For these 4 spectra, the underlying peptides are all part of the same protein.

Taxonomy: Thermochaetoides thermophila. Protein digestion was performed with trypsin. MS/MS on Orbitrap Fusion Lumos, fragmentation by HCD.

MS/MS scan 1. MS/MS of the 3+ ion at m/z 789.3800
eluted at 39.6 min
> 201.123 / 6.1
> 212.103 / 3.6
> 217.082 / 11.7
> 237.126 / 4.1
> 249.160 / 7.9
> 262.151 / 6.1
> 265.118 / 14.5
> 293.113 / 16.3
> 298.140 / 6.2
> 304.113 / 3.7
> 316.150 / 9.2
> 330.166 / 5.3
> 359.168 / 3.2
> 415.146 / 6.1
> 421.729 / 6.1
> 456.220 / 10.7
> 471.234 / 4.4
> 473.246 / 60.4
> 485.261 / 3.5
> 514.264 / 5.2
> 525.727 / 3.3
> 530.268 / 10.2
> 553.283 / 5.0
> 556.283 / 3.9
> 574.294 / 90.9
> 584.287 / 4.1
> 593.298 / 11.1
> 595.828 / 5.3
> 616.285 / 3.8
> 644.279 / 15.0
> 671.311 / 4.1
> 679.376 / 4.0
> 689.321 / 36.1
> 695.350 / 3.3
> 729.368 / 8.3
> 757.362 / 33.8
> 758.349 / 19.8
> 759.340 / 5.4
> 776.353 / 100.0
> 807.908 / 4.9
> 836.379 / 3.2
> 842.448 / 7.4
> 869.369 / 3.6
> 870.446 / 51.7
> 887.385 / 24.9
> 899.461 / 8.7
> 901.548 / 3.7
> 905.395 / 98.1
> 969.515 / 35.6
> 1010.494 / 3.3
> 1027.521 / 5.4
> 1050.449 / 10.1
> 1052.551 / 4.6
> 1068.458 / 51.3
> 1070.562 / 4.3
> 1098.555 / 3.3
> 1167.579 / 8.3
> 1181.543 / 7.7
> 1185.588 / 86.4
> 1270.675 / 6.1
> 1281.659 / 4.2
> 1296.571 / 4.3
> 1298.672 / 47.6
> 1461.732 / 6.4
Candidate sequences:
* SAQGYHLIVTDLYESDTPNSR - 0.99
Fragment assignments:
- 201.123: int. VT
- 212.103: int. PN
- 217.082: int. TD
- 237.126: y4^2
- 262.151: y2
- 265.118: int. YE-28
- 293.113: int. YE
- 298.140: int. VTD-18
- 304.113: int. SDT
- 316.150: int. VTD
- 330.166: int. TDL
- 359.168: y3-17
- 456.220: y4-17
- 471.234: int. GYHL
- 473.246: y4
- 485.261: b9^2
- 525.727: y9-18^2
- 556.283: y5-18
- 574.294: y5
- 593.298: b11^2
- 616.285: a6
- 644.279: b6
- 671.311: y6-18
- 689.321: y6
- 729.368: a7
- 757.362: b7
- 758.349: y7-18
- 776.353: y7
- 842.448: a8
- 870.446: b8
- 887.385: y8-18
- 905.395: y8
- 969.515: b9
- 1050.449: y9-18
- 1052.551: b10-18
- 1068.458: y9
- 1070.562: b10
- 1167.579: b11-18
- 1181.543: y10
- 1185.588: b11
- 1270.675: a12
- 1296.571: y11
- 1298.672: b12
- 1461.732: b13

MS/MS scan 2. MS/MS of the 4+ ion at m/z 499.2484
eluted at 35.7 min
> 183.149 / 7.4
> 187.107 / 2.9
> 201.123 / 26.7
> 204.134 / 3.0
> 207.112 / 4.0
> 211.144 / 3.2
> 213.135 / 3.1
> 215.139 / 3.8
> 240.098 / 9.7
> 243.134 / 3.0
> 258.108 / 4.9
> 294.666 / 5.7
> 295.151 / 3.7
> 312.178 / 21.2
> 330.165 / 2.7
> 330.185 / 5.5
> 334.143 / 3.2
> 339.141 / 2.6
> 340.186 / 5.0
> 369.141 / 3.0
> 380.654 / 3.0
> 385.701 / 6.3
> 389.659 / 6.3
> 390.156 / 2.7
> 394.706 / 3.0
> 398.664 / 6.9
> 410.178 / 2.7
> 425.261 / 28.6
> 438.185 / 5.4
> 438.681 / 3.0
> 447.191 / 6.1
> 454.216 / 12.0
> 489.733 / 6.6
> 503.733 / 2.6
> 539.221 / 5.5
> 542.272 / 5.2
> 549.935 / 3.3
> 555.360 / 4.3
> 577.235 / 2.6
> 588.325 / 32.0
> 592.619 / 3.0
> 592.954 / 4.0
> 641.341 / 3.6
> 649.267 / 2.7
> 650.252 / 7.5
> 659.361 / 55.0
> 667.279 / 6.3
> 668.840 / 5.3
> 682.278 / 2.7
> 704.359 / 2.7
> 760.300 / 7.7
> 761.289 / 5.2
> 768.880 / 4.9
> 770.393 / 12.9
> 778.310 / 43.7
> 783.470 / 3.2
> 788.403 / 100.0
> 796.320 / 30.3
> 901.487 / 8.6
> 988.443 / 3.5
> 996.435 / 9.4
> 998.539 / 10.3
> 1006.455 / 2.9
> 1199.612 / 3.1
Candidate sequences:
* SLEQEAHSNPLEAYIHR - 0.99
Fragment assignments:
- 183.149: int. PL-28
- 201.123: b2
- 211.144: int. PL
- 213.135: y3^2
- 215.139: int. LE-28
- 240.098: int. EQ-18
- 243.134: int. LE
- 258.108: int. EQ
- 294.666: y4^2
- 295.151: y2-17
- 312.178: y2
- 330.165: b3
- 330.185: y5^2
- 339.141: int. HSN
- 340.186: int. PLE
- 385.701: y6-18^2
- 394.706: y6^2
- 410.178: int. AHSN
- 425.261: y3
- 588.325: y4
- 659.361: y5
- 668.840: y11^2
- 704.359: y12^2
- 768.880: y13^2
- 770.393: y6-18
- 788.403: y6
- 901.487: y7
- 996.435: b9
- 998.539: y8
- 1199.612: y10

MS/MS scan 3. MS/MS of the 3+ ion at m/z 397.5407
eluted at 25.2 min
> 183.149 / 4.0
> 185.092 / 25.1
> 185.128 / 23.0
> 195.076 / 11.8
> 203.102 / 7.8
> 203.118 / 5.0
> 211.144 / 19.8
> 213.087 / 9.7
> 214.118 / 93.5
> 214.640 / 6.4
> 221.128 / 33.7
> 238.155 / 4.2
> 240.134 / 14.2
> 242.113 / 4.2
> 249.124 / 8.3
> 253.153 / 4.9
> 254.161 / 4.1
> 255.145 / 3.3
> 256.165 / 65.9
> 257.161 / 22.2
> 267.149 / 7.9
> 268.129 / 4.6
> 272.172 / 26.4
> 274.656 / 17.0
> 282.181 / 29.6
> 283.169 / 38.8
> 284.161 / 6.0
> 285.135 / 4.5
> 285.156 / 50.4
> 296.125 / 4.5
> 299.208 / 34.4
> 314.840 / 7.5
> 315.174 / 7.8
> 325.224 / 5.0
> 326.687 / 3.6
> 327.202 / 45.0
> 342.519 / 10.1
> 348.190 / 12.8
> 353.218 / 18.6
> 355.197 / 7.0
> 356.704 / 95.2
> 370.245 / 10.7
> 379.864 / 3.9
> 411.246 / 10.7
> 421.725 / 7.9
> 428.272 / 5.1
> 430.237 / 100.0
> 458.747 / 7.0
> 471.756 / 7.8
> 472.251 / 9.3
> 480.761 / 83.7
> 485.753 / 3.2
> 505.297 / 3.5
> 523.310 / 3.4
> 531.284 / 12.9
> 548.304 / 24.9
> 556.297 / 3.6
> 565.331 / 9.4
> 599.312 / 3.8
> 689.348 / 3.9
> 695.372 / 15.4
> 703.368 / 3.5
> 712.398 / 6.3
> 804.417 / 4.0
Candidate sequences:
* ETTFFHRPR - 0.99
Fragment assignments:
- 203.102: a2
- 213.087: b2-18
- 214.640: y3^2
- 221.128: int. TF-28
- 249.124: int. TF
- 254.161: y2-18
- 255.145: y2-17
- 272.172: y2
- 274.656: y4-17^2
- 283.169: y4^2
- 285.135: int. FH
- 348.190: y5-17^2
- 356.704: y5^2
- 411.246: y3-17
- 421.725: y6-17^2
- 428.272: y3
- 430.237: y6^2
- 471.756: y7-18^2
- 472.251: y7-17^2
- 480.761: y7^2
- 531.284: y8^2
- 548.304: y4-17
- 565.331: y4
- 695.372: y5-17
- 712.398: y5

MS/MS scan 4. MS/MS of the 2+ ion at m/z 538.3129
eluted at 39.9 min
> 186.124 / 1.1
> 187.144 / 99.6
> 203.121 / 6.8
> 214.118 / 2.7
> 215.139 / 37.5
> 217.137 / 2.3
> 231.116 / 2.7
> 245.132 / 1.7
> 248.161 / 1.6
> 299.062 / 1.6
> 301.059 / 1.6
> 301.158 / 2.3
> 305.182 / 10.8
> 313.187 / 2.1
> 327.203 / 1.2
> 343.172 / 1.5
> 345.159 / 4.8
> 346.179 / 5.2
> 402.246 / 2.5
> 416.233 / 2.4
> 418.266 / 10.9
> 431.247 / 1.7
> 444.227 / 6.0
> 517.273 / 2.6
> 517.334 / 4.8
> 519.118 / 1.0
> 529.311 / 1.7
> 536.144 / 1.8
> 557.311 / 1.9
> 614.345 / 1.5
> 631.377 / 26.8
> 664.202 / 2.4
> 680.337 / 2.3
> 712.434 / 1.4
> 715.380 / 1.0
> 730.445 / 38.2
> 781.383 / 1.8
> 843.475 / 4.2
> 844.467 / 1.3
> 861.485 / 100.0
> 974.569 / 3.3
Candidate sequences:
* TLMVNVLGTK - 0.99
Fragment assignments:
- 186.124: int. VN-28
- 187.144: a2
- 203.121: int. MV-28
- 214.118: int. VN
- 215.139: b2
- 217.137: int. LM-28
- 231.116: int. MV
- 245.132: int. LM
- 248.161: y2
- 305.182: y3
- 313.187: int. VNV
- 327.203: int. NVL
- 345.159: int. MVN
- 346.179: b3
- 418.266: y4
- 431.247: y8^2
- 444.227: int. MVNV
- 517.334: y5
- 529.311: precursor-18^2
- 614.345: y6-17
- 631.377: y6
- 712.434: y7-18
- 730.445: y7
- 843.475: y8-18
- 844.467: y8-17
- 861.485: y8
- 974.569: y9

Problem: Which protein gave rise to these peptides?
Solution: ER membrane protein complex subunit 1 (CTHT_0014680, G0S1S9, Chaetomium thermophilum).